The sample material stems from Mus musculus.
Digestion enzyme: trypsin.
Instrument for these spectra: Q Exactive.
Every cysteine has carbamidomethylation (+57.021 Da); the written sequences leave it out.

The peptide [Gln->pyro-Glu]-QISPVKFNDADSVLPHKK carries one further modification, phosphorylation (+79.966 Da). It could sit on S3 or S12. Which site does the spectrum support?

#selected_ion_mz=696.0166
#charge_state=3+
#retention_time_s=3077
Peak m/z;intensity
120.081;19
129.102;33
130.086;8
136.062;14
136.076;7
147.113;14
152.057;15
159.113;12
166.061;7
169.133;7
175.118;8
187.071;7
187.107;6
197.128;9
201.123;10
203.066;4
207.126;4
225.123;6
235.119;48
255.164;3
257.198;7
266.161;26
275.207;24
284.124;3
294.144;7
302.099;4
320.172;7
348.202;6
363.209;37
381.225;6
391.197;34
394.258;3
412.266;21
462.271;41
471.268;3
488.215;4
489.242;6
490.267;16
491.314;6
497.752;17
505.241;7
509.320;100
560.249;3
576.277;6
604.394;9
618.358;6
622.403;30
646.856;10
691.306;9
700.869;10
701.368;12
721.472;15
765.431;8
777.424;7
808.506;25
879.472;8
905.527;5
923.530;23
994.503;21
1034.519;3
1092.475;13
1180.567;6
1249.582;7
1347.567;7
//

Evidence: y8++ at 462.271, y7+ at 808.506 and y8+ at 923.530. Fits S3. Does not fit S12. The modification resides on S3; written in full, [Gln->pyro-Glu]-QIS[Phospho]PVKFNDADSVLPHKK.

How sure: 0.99
What each peak is: 509.320 is y4+, 235.119 is PH internal, 462.271 is y8++, 391.197 is b4-H3PO4+, 129.102 is y1-H2O+, 622.403 is y5+, 266.161 is HK internal, 808.506 is y7+, 275.207 is y2+, 923.530 is y8+, 994.503 is b9-H3PO4+, 412.266 is y3+, 120.081 is imm. F, 497.752 is b9-H3PO4++, 490.267 is b5-H3PO4+, 721.472 is y6+, 147.113 is y1+, 1092.475 is b9+, 159.113 is SV-CO internal, 197.128 is a2+, 879.472 is b8-H3PO4+, 765.431 is b7-H3PO4+, 130.086 is y1-NH3+, 187.071 is DA internal, 257.198 is y2-H2O+, 1347.567 is b12-H2O+, 294.144 is b3-H3PO4+, 505.241 is KFND internal, 618.358 is b6-H3PO4+, 187.107 is SV internal, 1180.567 is b11-H3PO4+, 225.123 is b2+, 348.202 is LPH internal, 905.527 is y8-H2O+, 302.099 is DAD internal, 203.066 is DS internal, 255.164 is y4++, 394.258 is y3-H2O+